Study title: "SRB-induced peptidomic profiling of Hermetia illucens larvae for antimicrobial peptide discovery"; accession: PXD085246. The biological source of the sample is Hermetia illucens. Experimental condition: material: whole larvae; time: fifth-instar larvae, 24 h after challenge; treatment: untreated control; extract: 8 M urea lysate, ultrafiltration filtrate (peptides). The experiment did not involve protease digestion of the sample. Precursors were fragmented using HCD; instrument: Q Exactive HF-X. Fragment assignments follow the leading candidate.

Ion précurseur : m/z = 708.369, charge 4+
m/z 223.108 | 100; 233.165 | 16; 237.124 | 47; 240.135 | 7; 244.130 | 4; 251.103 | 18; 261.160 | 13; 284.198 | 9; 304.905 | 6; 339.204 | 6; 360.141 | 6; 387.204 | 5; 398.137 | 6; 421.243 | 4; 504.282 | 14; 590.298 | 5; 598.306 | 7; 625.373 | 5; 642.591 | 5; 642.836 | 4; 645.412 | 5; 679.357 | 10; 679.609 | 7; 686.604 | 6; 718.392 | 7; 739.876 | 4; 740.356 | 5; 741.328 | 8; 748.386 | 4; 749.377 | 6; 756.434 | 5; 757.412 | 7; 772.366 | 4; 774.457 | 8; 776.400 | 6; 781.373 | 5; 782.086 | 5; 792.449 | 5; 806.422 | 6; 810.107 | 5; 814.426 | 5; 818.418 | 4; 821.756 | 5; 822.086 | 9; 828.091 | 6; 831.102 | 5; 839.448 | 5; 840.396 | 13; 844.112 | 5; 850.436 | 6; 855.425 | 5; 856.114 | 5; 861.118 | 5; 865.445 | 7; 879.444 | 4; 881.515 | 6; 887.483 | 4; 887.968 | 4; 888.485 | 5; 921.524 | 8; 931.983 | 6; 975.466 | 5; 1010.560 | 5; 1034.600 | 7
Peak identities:
237.124: y_2 +FA
625.373: y_5 +KFI
881.515: y_7 +KQ
1010.560: y_8 +E
757.412: y_12++
931.983: y_15++ +YAD
686.604: y_22++++
251.103: b_2 +SY
398.137: b_3 +M[Oxidation]
741.328: b_6 +TKN
840.396: b_7 +V
975.466: b_16++
865.445: b_21+++
806.422: y_13-NH3++
772.366: b_13-NH3++
223.108: a_2
233.165: FL-CO internal
244.130: DK internal
261.160: FL internal
504.282: KDFL internal
Proposed peptides:
  SYM[Oxidation]TKNVKYADKDFLEKQKFIFA - 90%
Modifications: oxidation on M3
Molecular formula: C132H200N30O37S
Cleavages seen: 11 of 22
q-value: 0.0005
Protein: Uncharacterized protein (HERILL_LOCUS7955, A0A7R8UQI8)
Location: 19-41
Species: Hermetia illucens
Stretches of unproven order: T4-N6, Y9-D11, K12-L15, K17-Q18, K19-I21, F22-A23